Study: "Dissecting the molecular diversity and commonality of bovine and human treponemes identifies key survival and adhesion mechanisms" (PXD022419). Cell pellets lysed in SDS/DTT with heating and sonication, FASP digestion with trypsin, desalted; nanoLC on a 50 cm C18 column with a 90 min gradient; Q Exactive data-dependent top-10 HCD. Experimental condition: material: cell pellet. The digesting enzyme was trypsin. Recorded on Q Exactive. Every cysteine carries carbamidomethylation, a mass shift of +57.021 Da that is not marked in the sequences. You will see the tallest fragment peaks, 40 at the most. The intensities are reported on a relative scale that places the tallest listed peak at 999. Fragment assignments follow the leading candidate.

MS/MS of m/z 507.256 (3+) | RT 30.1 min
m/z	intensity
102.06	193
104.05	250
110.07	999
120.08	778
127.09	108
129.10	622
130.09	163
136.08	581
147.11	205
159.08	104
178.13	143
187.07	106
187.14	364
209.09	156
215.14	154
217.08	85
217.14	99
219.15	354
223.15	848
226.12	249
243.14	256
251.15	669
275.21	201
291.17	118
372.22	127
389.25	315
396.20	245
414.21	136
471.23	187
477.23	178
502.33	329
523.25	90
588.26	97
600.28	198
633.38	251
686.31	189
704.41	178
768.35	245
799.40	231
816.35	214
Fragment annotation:
ion	m/z
imm(H)	110.07
a2	223.15
b2	251.15
y1-H2O	129.10
imm(Y)	136.08
y4	502.33
y3	389.25
internal NK	243.14
y5	633.38
imm(M)	104.05
b3-H2O	396.20
b7	816.35
y1	147.11
y2	275.21
b5	600.28
imm(E)	102.06
b4	471.23
y6	704.41
y1-NH3	130.09
b3	414.21
y3-NH3	372.22
internal GE	187.07
internal GE-CO	159.08
internal TD	217.08
Peptide call: HIYGETDAMINKK (very strong)
Mods: none
Elemental formula: C66H106N18O21S
Theoretical neutral mass: 1518.7501 Da
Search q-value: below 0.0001
Residues the ladder does not order: H1-I2, T6-D7